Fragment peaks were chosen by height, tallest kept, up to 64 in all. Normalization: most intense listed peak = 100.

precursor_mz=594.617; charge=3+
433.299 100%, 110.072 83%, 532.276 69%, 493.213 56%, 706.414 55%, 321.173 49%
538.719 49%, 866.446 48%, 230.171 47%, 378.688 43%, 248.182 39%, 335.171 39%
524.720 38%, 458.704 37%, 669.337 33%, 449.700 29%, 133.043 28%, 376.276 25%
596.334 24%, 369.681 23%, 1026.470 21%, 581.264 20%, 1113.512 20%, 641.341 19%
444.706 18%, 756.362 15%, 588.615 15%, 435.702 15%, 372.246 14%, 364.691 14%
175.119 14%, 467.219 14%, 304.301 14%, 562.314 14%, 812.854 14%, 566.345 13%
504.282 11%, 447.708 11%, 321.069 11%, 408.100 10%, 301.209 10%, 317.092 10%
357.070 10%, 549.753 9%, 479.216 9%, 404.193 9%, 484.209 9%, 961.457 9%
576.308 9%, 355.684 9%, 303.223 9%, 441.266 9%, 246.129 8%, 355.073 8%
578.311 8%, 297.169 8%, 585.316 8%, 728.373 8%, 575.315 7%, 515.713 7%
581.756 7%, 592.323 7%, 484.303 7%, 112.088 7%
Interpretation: [+229.1629]-AAC[+57.0215]HSC[+57.0215]C[+57.0215]IC[+57.0215]GK[+229.1629] (very high)
Elemental formula: C65[13C]8H122N20[15N]2O21S4; Calculated monoisotopic mass: 1780.8247 Da; Share of listed intensity explained: 63%; Backbone bonds with an ion: 10 of 10; From protein: Zinc finger protein 516 (Zfp516, A0ABK0LHI7); Residues: 31-41; Taxon: Rattus norvegicus
Fragment annotation: imm(H) 110.072, imm(C(cam)) 133.043, intact tag 230.171, y3++ 297.169, b1+ 301.209, C[+57.0215]C[+57.0215] internal 321.069, b4++ 335.171, b5-H2O++ 369.681, b2+ 372.246, y1+ 376.276, b5++ 378.688, SC[+57.0215]C[+57.0215] internal 408.100, y2+ 433.299, b6-H2O++ 449.700, b6++ 458.704, a3+ 504.282, b3+ 532.276, b7++ 538.719, y3-H2O+ 575.315, y3-NH3+ 576.308, precursor-H2O+++ 588.615, a4+ 641.341, b4+ 669.337, y4+ 706.414, a5+ 728.373, b5+ 756.362, y5+ 866.446, y6+ 1026.470, y7+ 1113.512

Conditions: Sample from Rattus norvegicus. Sample conditions: material: adenohypophysis; multiplexed conditions: negative control and GnRH (gonadorelin) treated. The digestion used trypsin. MS/MS on Q Exactive HF, fragmentation by HCD.